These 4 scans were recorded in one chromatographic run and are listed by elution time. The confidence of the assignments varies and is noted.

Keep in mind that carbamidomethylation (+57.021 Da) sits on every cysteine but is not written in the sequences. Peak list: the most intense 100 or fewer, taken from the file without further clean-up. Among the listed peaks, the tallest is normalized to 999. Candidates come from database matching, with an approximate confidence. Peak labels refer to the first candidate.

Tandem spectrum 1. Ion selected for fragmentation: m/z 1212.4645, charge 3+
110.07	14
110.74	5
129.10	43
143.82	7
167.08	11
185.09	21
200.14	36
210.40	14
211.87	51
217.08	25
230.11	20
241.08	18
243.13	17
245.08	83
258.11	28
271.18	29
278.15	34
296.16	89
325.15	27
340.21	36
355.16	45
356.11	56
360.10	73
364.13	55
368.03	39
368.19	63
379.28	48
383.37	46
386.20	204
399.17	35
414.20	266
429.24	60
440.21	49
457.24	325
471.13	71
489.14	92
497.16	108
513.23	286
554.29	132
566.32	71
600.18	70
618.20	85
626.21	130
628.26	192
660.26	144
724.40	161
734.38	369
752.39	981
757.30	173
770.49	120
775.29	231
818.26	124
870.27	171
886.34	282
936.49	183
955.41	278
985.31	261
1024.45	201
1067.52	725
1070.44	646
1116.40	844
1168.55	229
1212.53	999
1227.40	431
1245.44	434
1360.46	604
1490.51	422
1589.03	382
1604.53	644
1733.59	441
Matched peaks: y4 513.23; y5 +D 628.26; y6 +E 757.30; y7 +E 886.34; y9 +DD 1116.40; y10 +E 1245.44; y11 +D 1360.46; y13 +DE 1604.53; y14 +E 1733.59; b2 +AK 200.14; b3 +A 271.18; b4 +D 386.20; b5 +A 457.24; b6 +P 554.29; b8 +PT 752.39; b10 +PS 936.49; b11 +M 1067.52; b12 +T 1168.55; y2-H2O 243.13; b4-H2O 368.19; b4-NH3²⁺ 185.09; b5-NH3 440.21; b8-H2O 734.38; a5 429.24; a8 724.40; internal DE-CO 217.08; internal TQ 230.11; internal DE 245.08; internal ADA 258.11; internal PPT-H2O 278.15; internal PPT 296.16; internal ADAP 355.16; internal DDE 360.10; internal EDHD 497.16; internal PSMTQD 660.26; imm(H) 110.07
What it could be:
1. AKADAPPTPSMTQDDEEDEDEDEDDEEDHDEL with an M+3 precursor, probability 95%
Molecular formula: C143H210N36O73S | Matched intensity: 60%

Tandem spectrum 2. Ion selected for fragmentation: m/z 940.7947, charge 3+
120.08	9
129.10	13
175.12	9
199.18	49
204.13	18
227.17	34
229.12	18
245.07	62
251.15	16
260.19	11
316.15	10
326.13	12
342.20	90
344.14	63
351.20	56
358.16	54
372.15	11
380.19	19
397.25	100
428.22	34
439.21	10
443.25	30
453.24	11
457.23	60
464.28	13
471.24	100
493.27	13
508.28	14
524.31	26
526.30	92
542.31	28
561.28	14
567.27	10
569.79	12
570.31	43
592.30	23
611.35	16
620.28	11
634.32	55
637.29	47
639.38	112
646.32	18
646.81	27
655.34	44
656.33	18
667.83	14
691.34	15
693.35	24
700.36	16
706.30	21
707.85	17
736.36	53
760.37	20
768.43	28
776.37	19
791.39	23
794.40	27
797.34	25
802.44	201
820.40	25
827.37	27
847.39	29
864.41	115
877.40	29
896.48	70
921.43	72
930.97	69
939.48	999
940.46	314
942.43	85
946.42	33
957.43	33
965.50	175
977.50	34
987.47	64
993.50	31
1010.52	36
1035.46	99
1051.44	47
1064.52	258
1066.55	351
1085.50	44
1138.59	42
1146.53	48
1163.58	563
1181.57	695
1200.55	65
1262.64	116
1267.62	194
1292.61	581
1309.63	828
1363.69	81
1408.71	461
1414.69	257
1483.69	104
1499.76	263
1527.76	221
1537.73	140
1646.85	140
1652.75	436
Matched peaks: y1 +R 175.12; y5 637.29; y6 +V 736.36; y7 +Q 864.41; y8 +I 977.50; y9 +S 1064.52; y10 +V 1163.58; y11 +V 1262.64; y12 +T 1363.69; b5 592.30; b6 +T 693.35; b7 +T 794.40; b9 +YQ 1085.50; b10 +D 1200.55; y7-NH3 847.39; b7-H2O 776.37; b14-NH3²⁺ 820.40; parent³⁺ 940.46; imm(F) 120.08
What it could be:
1. KSQTFTTYQDQQTVVSIQVFEGER with an M+1 precursor, probability 70%
2. KSQTFTTYQDQQ(deam)TVVSIQVFEGER, probability 10%
3. KSQTFTTYQDQ(deam)QTVVSIQVFEGER, probability 10%
Deamidation and a 13C precursor both add about 1 Da.

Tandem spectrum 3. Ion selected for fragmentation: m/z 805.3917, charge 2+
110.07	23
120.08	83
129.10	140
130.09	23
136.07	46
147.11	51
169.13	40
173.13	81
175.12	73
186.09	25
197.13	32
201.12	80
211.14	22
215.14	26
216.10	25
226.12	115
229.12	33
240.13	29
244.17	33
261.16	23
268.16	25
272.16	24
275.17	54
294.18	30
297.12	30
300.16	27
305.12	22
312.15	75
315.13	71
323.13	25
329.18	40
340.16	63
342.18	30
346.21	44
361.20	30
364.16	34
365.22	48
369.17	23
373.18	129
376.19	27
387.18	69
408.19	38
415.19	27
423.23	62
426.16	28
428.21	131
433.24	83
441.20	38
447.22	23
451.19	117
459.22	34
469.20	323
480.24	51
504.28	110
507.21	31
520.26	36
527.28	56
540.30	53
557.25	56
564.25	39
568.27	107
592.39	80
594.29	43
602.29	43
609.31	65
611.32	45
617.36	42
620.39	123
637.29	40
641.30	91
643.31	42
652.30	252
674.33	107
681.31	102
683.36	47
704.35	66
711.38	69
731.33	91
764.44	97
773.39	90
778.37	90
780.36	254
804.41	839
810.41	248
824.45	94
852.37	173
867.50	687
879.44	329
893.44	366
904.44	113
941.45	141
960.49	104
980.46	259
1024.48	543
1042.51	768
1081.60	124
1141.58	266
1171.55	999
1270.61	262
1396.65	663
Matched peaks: y1 +K 147.11; y3 +GA 275.17; y4 +A 346.21; y5 +S 433.24; y6 +A 504.28; y7 +L 617.36; y8 +F 764.44; y9 +D 879.44; y10 +Y 1042.51; y11 +V 1141.58; y12 +E 1270.61; b3 +N(-nh3)NK 340.16; b4 +E 469.20; b5 +V 568.27; b6 +Y 731.33; y1-H2O 129.10; y1-NH3 130.09; y2-NH3 201.12; y4-NH3 329.18; b3-NH3 323.13; b4-H2O 451.19; internal SAG 216.10; internal LAS 272.16; internal DFL 376.19; internal YDF 426.16; internal DFLA 447.22; internal EVYD 507.21; imm(F) 120.08; imm(Y) 136.07
What it could be:
1. N(-nh3)NKEVYDFLASAGAK, probability 25%
2. NN(-nh3)KEVYDFLASAGAK, probability 25%
The fragments leave the site open.

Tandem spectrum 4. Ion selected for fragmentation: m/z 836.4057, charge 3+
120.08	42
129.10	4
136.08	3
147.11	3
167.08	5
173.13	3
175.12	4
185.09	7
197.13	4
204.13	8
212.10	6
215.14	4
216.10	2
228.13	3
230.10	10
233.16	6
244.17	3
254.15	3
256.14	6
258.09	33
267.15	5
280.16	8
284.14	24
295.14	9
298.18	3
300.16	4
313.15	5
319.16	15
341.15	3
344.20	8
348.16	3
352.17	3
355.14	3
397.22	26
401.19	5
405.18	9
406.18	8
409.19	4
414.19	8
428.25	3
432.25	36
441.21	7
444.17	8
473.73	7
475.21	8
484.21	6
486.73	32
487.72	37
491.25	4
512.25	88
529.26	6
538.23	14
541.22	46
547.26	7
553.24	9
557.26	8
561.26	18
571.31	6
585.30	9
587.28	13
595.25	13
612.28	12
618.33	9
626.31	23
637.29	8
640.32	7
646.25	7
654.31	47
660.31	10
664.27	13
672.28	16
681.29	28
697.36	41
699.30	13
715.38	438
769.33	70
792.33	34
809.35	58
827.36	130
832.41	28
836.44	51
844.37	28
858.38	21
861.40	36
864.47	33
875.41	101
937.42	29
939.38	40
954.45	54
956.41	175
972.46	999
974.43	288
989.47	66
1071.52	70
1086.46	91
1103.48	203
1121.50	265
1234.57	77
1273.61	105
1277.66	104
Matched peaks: y1 +K 147.11; y2 +G 204.13; y3 +D 319.16; y4 +L 432.25; y5 +W 618.33; y6 +P 715.38; y11 1273.61; b5 441.21; b7 +NG 612.28; b8 +S 699.30; b9 +Q 827.36; b10 +F 974.43; b11 +F 1121.50; b12 +I 1234.57; y1-H2O 129.10; y6-H2O 697.36; y14-NH3²⁺ 832.41; b6-NH3 538.23; b7-NH3 595.25; b8-H2O 681.29; b9-H2O 809.35; b10-H2O 956.41; b11-H2O 1103.48; internal VP 197.13; internal PN 212.10; internal NT 216.10; internal PW-CO 256.14; internal FF-CO 267.15; internal TVP-H2O 280.16; internal PW 284.14; internal FF 295.14; internal TVP 298.18; internal PNT 313.15; internal PWL 397.22; internal PWLD 512.25; imm(F) 120.08
What it could be:
1. AGPNTNGSQFFICTVPTPWLDGK, probability 90%
Molecular formula: C113H167N29O34S | Mass error: +0.1 ppm | Matched intensity: 49% | Specificity: one end was not made by the enzyme

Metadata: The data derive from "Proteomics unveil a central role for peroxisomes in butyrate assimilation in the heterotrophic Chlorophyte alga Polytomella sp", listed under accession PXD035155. Organism of origin: Polytomella sp. SAG 198.80. Sample conditions: strain: SAG 198.80; material: cells; medium: HAP medium with acetate (1 gC/L); time: exponential growth phase. Proteins were subjected to digestion with trypsin. Instrument used: Q Exactive HF.